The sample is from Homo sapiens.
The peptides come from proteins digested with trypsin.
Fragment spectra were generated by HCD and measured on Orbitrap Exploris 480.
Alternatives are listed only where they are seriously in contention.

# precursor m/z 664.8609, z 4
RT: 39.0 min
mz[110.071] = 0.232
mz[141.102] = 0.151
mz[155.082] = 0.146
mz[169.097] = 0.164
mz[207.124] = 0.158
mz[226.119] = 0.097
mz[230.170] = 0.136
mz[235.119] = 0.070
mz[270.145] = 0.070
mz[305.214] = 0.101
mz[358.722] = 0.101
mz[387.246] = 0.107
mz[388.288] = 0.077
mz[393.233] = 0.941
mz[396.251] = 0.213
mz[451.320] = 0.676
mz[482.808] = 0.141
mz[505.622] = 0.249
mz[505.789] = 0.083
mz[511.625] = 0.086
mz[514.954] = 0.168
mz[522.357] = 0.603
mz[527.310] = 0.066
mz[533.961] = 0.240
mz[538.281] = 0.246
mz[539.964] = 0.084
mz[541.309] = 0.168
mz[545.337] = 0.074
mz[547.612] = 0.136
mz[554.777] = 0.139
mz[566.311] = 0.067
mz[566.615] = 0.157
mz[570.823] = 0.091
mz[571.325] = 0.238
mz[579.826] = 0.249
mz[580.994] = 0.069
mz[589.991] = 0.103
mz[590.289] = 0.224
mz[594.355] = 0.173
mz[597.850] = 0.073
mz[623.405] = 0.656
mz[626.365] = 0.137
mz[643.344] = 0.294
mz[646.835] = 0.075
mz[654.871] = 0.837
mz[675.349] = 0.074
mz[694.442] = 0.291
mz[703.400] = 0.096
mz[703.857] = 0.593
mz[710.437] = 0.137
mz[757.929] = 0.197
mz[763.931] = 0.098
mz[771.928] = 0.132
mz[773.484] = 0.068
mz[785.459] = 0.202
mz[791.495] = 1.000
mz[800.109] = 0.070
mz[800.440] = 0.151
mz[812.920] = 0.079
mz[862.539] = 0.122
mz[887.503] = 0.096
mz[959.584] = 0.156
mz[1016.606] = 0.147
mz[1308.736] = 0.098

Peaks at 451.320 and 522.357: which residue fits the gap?
Observed 71.037, residue mass 71.037, matched to alanine (A).

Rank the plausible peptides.
[+304.2071]-TRPGS[+79.9663]PQALGGPHGPAPATAK[+304.2071] (confident)

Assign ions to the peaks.
110.07 imm(H)
141.10 int. PA-CO
155.08 int. PG
169.10 int. PA
207.12 int. PH-CO
226.12 int. PQ
235.12 int. PH
270.15 int. PAT
305.21 intact tag
358.72 b(4) 2+
387.25 y(5)-H2O 2+
393.23 b(5)-H3PO4 2+
396.25 y(5) 2+
451.32 y(1)
505.79 b(7)-H3PO4 2+
522.36 y(2)
541.31 b(8)-H3PO4 2+
545.34 b(2)-NH3
547.61 b(13) 3+
554.78 b(7) 2+
566.62 b(14) 3+
597.85 b(9)-H3PO4 2+
623.41 y(3)
626.37 b(10)-H3PO4 2+
646.84 b(9) 2+
654.87 b(11)-H3PO4 2+
675.35 b(10) 2+
694.44 y(4)
703.40 b(12)-H3PO4 2+
703.86 b(11) 2+
771.93 b(13)-H3PO4 2+
773.48 y(5)-H2O
785.46 b(5)-H3PO4
791.50 y(5)
800.44 b(14)-H3PO4 2+
862.54 y(6)
887.50 y(16) 2+
959.58 y(7)
1016.61 y(8)
1308.74 b(11)-H3PO4

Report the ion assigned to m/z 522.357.
That peak, m/z 522.357, is y(2): the last 2 residues (AK), charge 1+.

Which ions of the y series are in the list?
y1, y2, y3, y4, y5, y6, y7, y8 and y16.

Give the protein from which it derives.
Caskin-1 (CASKIN1, Q8WXD9), residues 783 to 803.

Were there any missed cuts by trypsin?
Count: 0.